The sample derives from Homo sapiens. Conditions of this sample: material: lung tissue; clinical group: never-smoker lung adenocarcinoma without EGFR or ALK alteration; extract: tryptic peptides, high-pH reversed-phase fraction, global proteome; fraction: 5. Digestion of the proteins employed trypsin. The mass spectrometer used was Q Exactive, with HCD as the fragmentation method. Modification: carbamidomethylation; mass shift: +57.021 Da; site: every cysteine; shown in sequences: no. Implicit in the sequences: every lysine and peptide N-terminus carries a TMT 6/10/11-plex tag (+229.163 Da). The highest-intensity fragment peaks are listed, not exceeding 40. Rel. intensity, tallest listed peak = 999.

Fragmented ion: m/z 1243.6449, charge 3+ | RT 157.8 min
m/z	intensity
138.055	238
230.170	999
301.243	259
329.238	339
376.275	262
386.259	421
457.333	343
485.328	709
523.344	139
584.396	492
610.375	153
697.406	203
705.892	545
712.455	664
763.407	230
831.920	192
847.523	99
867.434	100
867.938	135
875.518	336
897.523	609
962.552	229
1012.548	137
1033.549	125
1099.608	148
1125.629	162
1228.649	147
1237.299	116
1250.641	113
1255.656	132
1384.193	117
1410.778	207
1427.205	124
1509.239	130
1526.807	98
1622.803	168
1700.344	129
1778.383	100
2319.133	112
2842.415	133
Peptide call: VGVVQYSHEGTFEAIQLDDERIDSLSSFK selected as M+1
Confidence: highly likely
Also possible: none
Mods: only the fixed ones
Formula: C160[13C]8H261N39[15N]2O54
Explained intensity: 88%
Bond coverage: 20 of 28
Organism: Homo sapiens
Observed mass: 3727.913 Da (M+1 peak)
Order not shown by the fragments: G10-E13, I15-D18, E20-R21, S24-L25
Annotated peaks:
230.170: cleaved tag
301.243: a1+
329.238: b1+
376.275: y1+
386.259: b2+
457.333: a3+
485.328: b3+
523.344: y2+
584.396: b4+
610.375: y3+
697.406: y4+
705.892: y10++
712.455: b5+
763.407: y11++
831.920: b13++
847.523: a6+
867.434: b14++
867.938: b14++ M+1
875.518: b6+
897.523: y6+
962.552: b7+
1012.548: y7+
1033.549: y16++
1099.608: b8+
1125.629: y8+
1228.649: b9+
1237.299: p-H2O+++
1250.641: y20++
1410.778: y10+
1427.205: y23++
1700.344: y28++